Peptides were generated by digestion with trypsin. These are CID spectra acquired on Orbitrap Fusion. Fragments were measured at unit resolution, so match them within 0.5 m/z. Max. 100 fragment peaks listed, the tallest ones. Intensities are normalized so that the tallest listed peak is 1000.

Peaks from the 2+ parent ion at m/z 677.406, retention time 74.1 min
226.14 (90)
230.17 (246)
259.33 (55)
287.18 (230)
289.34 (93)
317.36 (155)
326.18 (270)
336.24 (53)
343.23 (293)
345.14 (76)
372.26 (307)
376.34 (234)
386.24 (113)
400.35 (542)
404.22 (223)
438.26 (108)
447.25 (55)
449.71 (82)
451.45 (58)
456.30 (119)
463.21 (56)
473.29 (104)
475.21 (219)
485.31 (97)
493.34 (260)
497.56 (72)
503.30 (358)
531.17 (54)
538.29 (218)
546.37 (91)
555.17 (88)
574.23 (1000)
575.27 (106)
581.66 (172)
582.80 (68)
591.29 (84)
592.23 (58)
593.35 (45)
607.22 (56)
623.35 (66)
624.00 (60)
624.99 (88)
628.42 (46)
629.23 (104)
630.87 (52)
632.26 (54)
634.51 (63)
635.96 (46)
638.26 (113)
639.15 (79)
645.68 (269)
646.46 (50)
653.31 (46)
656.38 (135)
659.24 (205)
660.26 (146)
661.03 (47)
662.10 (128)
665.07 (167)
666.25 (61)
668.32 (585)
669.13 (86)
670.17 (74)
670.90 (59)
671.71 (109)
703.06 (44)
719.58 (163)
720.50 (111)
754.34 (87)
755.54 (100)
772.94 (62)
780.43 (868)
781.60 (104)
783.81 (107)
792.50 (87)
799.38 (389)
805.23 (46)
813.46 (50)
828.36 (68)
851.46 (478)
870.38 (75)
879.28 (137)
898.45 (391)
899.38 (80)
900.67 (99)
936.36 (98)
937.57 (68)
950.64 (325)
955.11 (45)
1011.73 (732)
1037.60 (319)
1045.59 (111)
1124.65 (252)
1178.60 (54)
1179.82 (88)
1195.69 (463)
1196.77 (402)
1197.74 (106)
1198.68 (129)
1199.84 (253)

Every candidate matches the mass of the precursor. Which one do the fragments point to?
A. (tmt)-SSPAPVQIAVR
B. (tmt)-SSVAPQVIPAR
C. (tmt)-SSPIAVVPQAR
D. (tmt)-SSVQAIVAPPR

B, i.e. (tmt)-SSVAPQVIPAR.

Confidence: almost certain
Peak annotations: 343.23 y(3); 456.30 y(4); 780.43 y(7); 851.46 y(8); 950.64 y(9); 1037.60 y(10); 404.22 b(2); 503.30 b(3); 574.23 b(4); 799.38 b(6); 898.45 b(7); 1011.73 b(8); 1179.82 b(10); 326.18 y(3)-NH3; 438.26 y(4)-H2O; 538.29 y(5)-NH3; 386.24 b(2)-H2O; 485.31 b(3)-H2O; 653.31 b(5)-H2O; 475.21 a(3); 546.37 a(4); 668.32 p-H2O 2+; 575.27 b(4) iso1; 781.60 y(7) iso1; 899.38 b(7) iso1